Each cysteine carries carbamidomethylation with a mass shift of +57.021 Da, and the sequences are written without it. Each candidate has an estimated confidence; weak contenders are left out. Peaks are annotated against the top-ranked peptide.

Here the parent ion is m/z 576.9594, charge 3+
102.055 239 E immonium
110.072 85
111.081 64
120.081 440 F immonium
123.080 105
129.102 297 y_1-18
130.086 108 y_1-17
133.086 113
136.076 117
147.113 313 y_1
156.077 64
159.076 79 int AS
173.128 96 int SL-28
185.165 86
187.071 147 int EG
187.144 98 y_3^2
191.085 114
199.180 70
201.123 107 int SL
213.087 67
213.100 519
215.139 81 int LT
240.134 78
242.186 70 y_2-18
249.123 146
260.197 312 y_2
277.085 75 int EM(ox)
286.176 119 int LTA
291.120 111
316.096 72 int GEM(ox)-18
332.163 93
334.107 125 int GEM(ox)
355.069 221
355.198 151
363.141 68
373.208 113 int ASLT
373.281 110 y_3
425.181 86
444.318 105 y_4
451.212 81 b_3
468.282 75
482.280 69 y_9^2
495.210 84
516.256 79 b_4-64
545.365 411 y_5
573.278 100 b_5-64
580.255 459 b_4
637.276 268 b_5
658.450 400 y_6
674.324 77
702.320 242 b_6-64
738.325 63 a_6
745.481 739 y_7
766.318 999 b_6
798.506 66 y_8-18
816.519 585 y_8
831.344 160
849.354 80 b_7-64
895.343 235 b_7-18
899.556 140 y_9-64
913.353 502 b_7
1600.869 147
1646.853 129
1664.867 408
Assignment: RM(ox)FEGEM(ox)ASLTAILK
Assignment confidence: 0.99
Mods: oxidation on M2 and oxidation on M7 | Chemical formula: C74H125N19O24S2 | Backbone bonds with an ion: 12 of 14 | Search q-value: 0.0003 | Source protein: Ketosamine-3-kinase (FN3KRP, Q9HA64) | Location: 50-64 | Organism: Homo sapiens | Precursor neutral mass: 1727.856 Da | Order taken from the database: R1-F3

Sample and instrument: Source species: Homo sapiens. Conditions of this sample: strain: U2OS; material: cell lysate pull-down (bound fraction); extract: nanotrap immunoprecipitation. The digest was prepared with trypsin. Instrument = Q Exactive HF. The software merged each recognised isotope cluster into one peak at charge 1.